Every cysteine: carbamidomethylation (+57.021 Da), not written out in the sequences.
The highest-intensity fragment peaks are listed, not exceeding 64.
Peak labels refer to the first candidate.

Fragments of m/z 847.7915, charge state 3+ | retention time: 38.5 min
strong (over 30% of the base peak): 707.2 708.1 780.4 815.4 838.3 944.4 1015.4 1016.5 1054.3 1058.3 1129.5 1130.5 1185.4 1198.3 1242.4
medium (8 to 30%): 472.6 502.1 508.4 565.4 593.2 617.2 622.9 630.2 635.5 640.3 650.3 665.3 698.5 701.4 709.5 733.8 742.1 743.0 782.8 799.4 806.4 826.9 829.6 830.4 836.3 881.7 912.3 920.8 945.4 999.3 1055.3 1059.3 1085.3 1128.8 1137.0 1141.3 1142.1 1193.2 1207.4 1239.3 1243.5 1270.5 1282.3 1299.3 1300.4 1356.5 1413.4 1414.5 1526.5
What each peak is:
| m/z | ion |
|---|---|
| 502.1 | y4 |
| 630.2 | y5 +K |
| 701.4 | y6 +A |
| 830.4 | y7 +E |
| 944.4 | y8 +N |
| 1015.4 | y9 +A |
| 508.4 | y9++ |
| 1185.4 | y11 +GI |
| 593.2 | y11++ |
| 650.3 | y12++ +N |
| 881.7 | y16++ |
| 1137.0 | y21++ |
| 1193.2 | y22++ +I |
| 665.3 | b6 |
| 780.4 | b7 +D |
| 1058.3 | b9 +YD |
| 1129.5 | b10 +A |
| 565.4 | b10++ |
| 1242.4 | b11 +I |
| 1356.5 | b12 +N |
| 920.8 | b17++ |
| 1198.3 | b22++ |
| 472.6 | y8++ or b8++ |
| 707.2 | b13++ or y13++ |
| 945.4 | y8 isotope |
| 1016.5 | y9 isotope |
| 1059.3 | b9 isotope |
| 1130.5 | b10 isotope |
| 1243.5 | b11 isotope |
Interpretation: RIPANIDYDAINGIANEAKQNLK 99%
Mods: none; Molecular formula: C110H181N33O36; Theoretical neutral mass: 2540.3347 Da; Error: +7.1 ppm; Backbone bonds with an ion: 15 of 22; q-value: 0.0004; Species: Trichococcus patagoniensis; Stretches of unproven order: P3-I6, Y8-D9, G13-I14, Q20-L22

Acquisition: Origin (species): Trichococcus patagoniensis. Conditions of this sample: strain: DSM 18806T; material: cells; treatment: growth at 0 °C; extract: French press lysate, in-gel tryptic digest; fraction: gel slice b. The proteins underwent trypsin digestion. Mass spectrometer: LTQ Orbitrap. Fragmentation method: CID. Low-resolution MS/MS; allow 0.5 m/z on fragment masses.